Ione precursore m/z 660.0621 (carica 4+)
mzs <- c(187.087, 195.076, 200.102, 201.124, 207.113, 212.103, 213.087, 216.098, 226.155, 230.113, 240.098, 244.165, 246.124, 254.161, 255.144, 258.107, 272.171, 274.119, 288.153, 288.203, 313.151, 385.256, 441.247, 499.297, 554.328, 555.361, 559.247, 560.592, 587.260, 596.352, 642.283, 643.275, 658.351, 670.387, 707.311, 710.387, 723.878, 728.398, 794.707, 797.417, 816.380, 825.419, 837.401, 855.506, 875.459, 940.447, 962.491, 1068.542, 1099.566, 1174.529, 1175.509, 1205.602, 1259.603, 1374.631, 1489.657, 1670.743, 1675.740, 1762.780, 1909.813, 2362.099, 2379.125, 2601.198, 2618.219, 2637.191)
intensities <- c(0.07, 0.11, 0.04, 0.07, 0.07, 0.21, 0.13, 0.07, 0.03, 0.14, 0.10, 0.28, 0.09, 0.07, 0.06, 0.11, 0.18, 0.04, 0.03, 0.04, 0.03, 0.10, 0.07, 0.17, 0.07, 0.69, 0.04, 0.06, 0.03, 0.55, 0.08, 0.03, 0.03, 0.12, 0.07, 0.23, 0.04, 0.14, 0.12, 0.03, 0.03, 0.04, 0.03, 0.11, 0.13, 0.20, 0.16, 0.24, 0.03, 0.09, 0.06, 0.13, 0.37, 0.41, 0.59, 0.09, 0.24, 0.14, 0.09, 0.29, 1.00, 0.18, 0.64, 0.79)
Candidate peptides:
  KPSQLSSFSWDN[Deamidated]C[Carbamidomethyl]DEGKDPAVIR: 99%
PTMs: deamidation on N12 and carbamidomethylation on C13
Molecular formula: C113H173N31O40S
Calculated monoisotopic mass: 2636.2177 Da
Matched intensity: 36%
Bonds covered: 14 of 22
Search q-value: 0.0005
Taxon: Homo sapiens
Neutral mass: 2636.219 Da
Order taken from the database: K1-P2, S3-Q4, D14-E15, G16-K17, P19-V21, I22-R23
What each peak is:
288.203 → y2
555.361 → y5
670.387 → y6
855.506 → y8
1099.566 → y10
1259.603 → y11
1374.631 → y12
1489.657 → y13
1675.740 → y14
559.247 → y14+++
1762.780 → y15
1909.813 → y16
226.155 → b2
441.247 → b4
554.328 → b5
728.398 → b7
875.459 → b8
962.491 → b9
1175.509 → b21++
710.387 → b7-H2O
288.153 → internal LSS
313.151 → internal PSQ

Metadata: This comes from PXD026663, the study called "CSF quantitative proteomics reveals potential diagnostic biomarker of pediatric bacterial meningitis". The sample was sourced from Homo sapiens. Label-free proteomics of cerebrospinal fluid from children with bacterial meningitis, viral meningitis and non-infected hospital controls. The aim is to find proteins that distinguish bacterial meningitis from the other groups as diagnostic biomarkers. Conditions of this sample: material: cerebrospinal fluid. Cleavage enzyme: trypsin. Instrument used: Q Exactive. Fragment m/z values are singly charged equivalents where a charge could be assigned, and as recorded otherwise.